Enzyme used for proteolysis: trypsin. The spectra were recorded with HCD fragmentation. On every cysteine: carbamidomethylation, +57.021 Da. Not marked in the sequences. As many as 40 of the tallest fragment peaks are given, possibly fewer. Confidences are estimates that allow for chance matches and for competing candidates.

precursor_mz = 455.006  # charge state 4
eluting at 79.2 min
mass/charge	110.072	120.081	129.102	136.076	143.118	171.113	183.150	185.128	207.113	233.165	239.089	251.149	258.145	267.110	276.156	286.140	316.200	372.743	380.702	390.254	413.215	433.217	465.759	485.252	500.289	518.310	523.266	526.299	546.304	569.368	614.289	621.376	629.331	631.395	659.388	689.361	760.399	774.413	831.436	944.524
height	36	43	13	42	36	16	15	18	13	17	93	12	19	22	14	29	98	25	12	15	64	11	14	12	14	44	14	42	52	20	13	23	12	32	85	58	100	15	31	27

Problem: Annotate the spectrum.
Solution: 276.156: y2 +EK, 413.215: y3 +H, 207.113: y3^2, 526.299: y4 +I, 689.361: y5 +Y, 760.399: y6 +A, 380.702: y6^2, 465.759: y8^2 +GL, 523.266: y9^2 +D, 546.304: b4, 659.388: b5 +I, 944.524: b8 +LDG, 129.102: y1-H2O, 258.145: y2-H2O, 233.165: a2, 518.310: a4, 631.395: a5, 143.118: int(GL-CO), 171.113: int(GL), 185.128: int(LA), 251.149: int(IH), 267.110: int(HE), 286.140: int(LDG), 433.217: int(FRE), 485.252: int(AYIH), 110.072: Imm-H, 120.081: Imm-F, 136.076: Imm-Y

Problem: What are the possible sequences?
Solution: LFREILDGLAYIHEK (0.99)

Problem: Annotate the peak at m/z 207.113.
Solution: For m/z 207.113, the assignment is y3^2: the last 3 residues (HEK), charge 2+.